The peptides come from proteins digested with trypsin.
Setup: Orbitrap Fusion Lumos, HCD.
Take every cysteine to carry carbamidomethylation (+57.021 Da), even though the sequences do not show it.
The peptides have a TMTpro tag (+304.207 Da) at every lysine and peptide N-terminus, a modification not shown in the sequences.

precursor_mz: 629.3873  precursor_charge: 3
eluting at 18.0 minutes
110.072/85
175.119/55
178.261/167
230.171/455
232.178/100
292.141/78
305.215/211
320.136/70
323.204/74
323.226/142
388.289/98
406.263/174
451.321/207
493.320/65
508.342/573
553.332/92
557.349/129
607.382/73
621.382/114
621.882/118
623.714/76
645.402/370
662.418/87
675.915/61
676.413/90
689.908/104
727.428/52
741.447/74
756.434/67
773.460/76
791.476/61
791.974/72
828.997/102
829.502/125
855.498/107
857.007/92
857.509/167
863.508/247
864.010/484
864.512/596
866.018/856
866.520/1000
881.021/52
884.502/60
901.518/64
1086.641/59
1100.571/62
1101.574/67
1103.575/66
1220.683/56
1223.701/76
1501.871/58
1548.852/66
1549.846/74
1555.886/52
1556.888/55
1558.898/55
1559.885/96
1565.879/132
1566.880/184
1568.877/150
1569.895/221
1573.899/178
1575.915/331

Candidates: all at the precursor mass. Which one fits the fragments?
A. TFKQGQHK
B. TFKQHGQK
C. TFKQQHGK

TFKQQHGK, option C. Matching b and y ions: 7 for A, 7 for B and 12 for C.

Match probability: 99%
Labelled peaks: Imm-H 110.072 | whole tag 305.215 | y3 2+ 323.204 | b1 406.263 | y1 451.321 | b3 2+ 493.320 | y2 508.342 | b2 553.332 | b4 2+ 557.349 | b5 2+ 621.382 | b5 2+ isotope 621.882 | parent-NH3 3+ 623.714 | y3 645.402 | b6 2+ 689.908 | y4-NH3 756.434 | y4 773.460 | y5 901.518